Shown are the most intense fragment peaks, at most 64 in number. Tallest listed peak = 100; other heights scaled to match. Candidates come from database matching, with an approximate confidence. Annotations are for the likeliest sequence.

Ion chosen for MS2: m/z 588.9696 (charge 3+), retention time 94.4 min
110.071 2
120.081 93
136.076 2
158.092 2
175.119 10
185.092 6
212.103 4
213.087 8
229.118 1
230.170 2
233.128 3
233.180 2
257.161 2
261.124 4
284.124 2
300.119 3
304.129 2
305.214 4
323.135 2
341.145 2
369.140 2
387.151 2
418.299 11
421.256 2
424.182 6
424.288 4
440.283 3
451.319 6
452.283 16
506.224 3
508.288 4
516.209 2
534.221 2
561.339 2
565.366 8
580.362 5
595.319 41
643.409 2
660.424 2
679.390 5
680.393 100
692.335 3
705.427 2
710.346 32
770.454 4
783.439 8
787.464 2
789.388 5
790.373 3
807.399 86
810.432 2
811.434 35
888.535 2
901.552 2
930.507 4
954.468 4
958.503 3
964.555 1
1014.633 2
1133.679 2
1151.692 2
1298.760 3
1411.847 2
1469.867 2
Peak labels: {"175.119": "y(1)+", "421.256": "y(3)+", "508.288": "y(4)+", "595.319": "y(5)+", "710.346": "y(6)+", "807.399": "y(7)+", "954.468": "y(8)+", "452.283": "b(1)+", "565.366": "b(2)+", "680.393": "b(3)+", "811.434": "b(4)+", "958.503": "b(5)+", "158.092": "y(1)-NH3+", "257.161": "y(2)-NH3+", "692.335": "y(6)-H2O+", "789.388": "y(7)-H2O+", "790.373": "y(7)-NH3+", "424.288": "a(1)+", "783.439": "a(4)+", "930.507": "a(5)+", "185.092": "internal PD-CO", "213.087": "internal PD", "229.118": "internal ID", "300.119": "internal PDS", "387.151": "internal PDSS", "534.221": "internal PDSSF", "120.081": "immonium F", "305.214": "cleaved tag"}
Match: (+304.21)-FIDMFPDSSFVR
Match confidence: 0.99
PTMs: a TMTpro tag on the N-terminus
Error: -0.4 ppm
Share of listed intensity explained: 83%
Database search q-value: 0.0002
From protein: ATP-dependent RNA helicase SUPV3L1, mitochondrial (Supv3l1, Q5EBA1)
Position in protein: 645-656
Observed mass: 1763.887 Da
Residues the ladder does not order: F10-V11

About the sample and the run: Species of origin: Rattus norvegicus. Experimental condition: material: hippocampus; time: aged (70 weeks old at start); tmt mix: ethanol gavage and water gavage rats; fraction: 11. Digestion of the proteins employed trypsin. The data come from Q Exactive HF.